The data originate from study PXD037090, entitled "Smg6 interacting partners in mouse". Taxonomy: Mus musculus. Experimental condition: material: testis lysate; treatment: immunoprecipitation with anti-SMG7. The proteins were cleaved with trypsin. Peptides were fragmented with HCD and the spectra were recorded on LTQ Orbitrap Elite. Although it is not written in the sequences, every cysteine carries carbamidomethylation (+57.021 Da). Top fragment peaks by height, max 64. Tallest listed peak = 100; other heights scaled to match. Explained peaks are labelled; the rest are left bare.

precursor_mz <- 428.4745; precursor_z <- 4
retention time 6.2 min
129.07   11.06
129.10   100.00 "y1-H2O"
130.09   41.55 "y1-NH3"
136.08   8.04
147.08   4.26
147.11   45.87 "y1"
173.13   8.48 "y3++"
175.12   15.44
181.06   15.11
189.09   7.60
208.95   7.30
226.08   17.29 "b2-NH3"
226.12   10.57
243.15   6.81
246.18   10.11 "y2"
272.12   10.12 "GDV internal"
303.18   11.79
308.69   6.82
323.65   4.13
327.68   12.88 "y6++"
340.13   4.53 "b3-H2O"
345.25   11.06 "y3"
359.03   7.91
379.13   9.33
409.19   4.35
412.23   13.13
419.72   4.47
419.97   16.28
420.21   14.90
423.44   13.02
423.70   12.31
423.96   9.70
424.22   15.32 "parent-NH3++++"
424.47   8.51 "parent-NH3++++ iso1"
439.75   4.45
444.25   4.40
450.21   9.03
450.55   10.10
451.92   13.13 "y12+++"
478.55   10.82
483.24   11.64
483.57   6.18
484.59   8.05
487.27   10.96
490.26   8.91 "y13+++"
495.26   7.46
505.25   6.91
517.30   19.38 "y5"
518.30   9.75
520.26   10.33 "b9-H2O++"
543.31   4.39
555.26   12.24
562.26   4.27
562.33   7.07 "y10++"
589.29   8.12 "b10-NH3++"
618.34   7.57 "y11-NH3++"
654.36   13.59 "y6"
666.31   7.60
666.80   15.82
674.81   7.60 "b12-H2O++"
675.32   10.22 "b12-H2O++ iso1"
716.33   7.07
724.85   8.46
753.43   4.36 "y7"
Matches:
- QNDTENKKVHGDVVK (99%)
Modifications: none
Elemental formula: C71H119N23O26
Share of listed intensity explained: 51%
Cleavages seen: 9 of 14
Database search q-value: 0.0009
Species: Mus musculus